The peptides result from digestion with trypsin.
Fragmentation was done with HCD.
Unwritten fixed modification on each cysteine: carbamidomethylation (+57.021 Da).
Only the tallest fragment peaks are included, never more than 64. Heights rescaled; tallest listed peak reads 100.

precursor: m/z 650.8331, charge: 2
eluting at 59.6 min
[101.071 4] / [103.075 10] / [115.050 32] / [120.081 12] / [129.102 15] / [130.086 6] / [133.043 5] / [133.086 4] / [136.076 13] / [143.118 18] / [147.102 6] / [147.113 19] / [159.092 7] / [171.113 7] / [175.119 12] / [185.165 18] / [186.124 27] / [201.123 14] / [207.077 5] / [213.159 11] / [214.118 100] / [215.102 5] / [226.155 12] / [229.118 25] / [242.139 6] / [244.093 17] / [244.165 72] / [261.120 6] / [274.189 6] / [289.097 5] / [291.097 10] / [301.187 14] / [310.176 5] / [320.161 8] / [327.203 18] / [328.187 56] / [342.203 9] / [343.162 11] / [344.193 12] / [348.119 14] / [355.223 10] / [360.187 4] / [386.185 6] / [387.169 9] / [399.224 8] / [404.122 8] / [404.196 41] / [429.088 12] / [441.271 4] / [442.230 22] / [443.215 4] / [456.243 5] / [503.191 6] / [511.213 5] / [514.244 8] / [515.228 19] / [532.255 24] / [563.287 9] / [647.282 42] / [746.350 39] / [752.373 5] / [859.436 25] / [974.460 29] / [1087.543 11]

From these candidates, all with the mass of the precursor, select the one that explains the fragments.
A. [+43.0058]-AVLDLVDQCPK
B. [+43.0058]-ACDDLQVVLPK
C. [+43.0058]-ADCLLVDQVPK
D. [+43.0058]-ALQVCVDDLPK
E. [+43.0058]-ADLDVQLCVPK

A, sequence [+43.0058]-AVLDLVDQCPK. Counting the matched b and y ions gives 13 for A, 3 for B, 4 for C, 3 for D and 4 for E.

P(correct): 0.99
Fragment assignments:
m/z 147.113: y1+
m/z 244.165: y2+
m/z 404.196: y3+
m/z 532.255: y4+
m/z 647.282: y5+
m/z 746.350: y6+
m/z 859.436: y7+
m/z 974.460: y8+
m/z 1087.543: y9+
m/z 115.050: b1+
m/z 214.118: b2+
m/z 327.203: b3+
m/z 442.230: b4+
m/z 129.102: y1-H2O+
m/z 130.086: y1-NH3+
m/z 226.155: y2-H2O+
m/z 386.185: y3-H2O+
m/z 387.169: y3-NH3+
m/z 514.244: y4-H2O+
m/z 515.228: y4-NH3+
m/z 186.124: a2+
m/z 185.165: internal VL-CO
m/z 201.123: internal LD-CO
m/z 213.159: internal VL
m/z 215.102: internal VD
m/z 229.118: internal LD
m/z 244.093: internal DQ
m/z 289.097: internal QC
m/z 328.187: internal VLD
m/z 342.203: internal LDL
m/z 343.162: internal VDQ
m/z 404.122: internal DQC
m/z 441.271: internal VLDL
m/z 443.215: internal DLVD
m/z 456.243: internal LVDQ
m/z 503.191: internal VDQC
m/z 101.071: imm(Q)
m/z 133.043: imm(C(cam))